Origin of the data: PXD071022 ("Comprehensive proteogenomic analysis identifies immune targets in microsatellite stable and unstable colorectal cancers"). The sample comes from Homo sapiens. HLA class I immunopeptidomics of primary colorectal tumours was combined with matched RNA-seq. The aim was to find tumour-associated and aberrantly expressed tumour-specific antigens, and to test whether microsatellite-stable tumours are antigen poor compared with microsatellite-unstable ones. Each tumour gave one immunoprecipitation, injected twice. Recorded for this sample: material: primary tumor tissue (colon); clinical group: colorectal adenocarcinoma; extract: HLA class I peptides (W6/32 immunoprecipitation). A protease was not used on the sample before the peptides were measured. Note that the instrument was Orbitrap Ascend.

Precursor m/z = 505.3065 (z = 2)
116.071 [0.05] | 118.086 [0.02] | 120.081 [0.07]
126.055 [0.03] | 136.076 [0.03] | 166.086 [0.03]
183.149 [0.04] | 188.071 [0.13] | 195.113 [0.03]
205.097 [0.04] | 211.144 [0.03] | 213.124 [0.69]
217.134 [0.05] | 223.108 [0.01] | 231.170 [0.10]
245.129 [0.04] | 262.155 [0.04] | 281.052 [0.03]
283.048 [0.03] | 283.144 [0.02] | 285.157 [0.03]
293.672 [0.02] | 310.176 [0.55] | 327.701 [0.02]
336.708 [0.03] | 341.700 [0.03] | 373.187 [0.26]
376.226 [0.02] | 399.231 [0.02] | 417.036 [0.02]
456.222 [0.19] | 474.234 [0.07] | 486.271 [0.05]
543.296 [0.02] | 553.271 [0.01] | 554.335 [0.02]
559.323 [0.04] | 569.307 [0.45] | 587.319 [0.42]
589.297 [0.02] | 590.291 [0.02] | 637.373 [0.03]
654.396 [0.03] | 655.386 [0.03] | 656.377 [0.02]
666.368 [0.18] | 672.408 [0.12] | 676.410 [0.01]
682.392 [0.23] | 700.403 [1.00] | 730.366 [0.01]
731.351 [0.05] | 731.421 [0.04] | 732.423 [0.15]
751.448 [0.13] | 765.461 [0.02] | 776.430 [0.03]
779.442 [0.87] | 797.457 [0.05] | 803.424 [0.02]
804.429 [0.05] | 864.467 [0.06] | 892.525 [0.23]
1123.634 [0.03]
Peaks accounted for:
* 118.086 = y1
* 231.170 = y2
* 285.157 = b5^2
* 456.222 = b4
* 569.307 = b5
* 666.368 = b6
* 751.448 = a7
* 779.442 = b7
* 892.525 = b8
Top hit: SRPDLPLLV
Conf.: near certain, 99%
Chemical formula: C46H80N12O13
Calculated mass: 1008.5968 Da
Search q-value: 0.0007
Source protein: Antigen peptide transporter 2 (TAP2, Q03519)
Location: 145-153
Species: Homo sapiens
Observed mass: 1008.598 Da
Stretches of unproven order: S1-D4